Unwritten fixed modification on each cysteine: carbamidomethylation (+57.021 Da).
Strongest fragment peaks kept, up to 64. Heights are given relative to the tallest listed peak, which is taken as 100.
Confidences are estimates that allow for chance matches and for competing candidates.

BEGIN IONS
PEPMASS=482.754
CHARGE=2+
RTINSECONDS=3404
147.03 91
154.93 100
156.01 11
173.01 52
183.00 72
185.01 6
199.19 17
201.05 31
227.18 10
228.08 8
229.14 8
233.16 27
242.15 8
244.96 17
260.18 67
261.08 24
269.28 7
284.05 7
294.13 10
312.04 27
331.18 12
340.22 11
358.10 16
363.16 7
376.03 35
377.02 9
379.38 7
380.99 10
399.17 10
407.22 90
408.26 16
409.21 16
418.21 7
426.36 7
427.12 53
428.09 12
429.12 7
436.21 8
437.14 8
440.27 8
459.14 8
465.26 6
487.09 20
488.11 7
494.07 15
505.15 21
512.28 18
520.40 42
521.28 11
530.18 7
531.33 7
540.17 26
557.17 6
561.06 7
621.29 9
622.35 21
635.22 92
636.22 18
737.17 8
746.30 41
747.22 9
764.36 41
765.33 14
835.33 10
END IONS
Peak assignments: 147.03 y1 | 173.01 a2 | 183.00 b2-H2O | 201.05 b2 | 242.15 y2-H2O | 260.18 y2 | 312.04 b3-H2O | 407.22 y3 | 408.26 y3 isotope | 418.21 y7++ | 427.12 b4-H2O | 428.09 b4-H2O isotope | 520.40 y4 | 521.28 y4 isotope | 530.18 a5 | 540.17 b5-H2O | 635.22 y5 | 636.22 y5 isotope | 764.36 y6 | 765.33 y6 isotope | 835.33 y7
Top candidate: EAEDIFIK (99%)
Calculated monoisotopic mass: 963.4913 Da; Matched intensity: 56%; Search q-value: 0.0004; Protein: PSP1 C-terminal domain protein (HMPREF0389_00585, D6GSM7)

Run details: The sample originates from Filifactor alocis. Sample conditions: material: cells; medium: fastidious anaerobe agar; time: 3 days; extract: tryptic digest (PreOmics iST). The sample was digested using trypsin. The measurements used Orbitrap Fusion as the mass spectrometer and HCD for fragmentation. Fragment m/z values are accurate only to about 0.5.